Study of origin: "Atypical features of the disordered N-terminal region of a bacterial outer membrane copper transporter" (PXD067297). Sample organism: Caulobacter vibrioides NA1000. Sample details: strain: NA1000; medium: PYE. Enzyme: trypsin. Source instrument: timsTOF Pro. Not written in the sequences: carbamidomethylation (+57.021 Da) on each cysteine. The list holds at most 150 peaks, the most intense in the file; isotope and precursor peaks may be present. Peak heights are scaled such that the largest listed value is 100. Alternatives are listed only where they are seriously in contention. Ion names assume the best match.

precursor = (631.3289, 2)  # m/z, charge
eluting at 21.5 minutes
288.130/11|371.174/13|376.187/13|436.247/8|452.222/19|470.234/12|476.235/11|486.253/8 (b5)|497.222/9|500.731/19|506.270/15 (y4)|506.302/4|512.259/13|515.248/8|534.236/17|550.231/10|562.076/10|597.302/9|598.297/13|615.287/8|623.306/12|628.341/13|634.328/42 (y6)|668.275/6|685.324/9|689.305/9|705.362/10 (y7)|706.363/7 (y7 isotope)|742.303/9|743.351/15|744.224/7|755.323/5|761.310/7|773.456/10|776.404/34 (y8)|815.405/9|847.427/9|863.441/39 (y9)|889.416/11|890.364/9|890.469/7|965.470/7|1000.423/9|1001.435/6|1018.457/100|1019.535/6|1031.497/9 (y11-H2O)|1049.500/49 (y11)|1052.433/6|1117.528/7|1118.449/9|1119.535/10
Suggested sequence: IVGESAAGAAYPR [high]
PTMs: none | Elemental formula: C55H88N16O18 | Bonds covered: 6 of 12 | Protein's organism: Caulobacter vibrioides | Neutral mass: 1260.643 Da | Order not shown by the fragments: I1-V2, G3-E4, G8-A9, A10-R13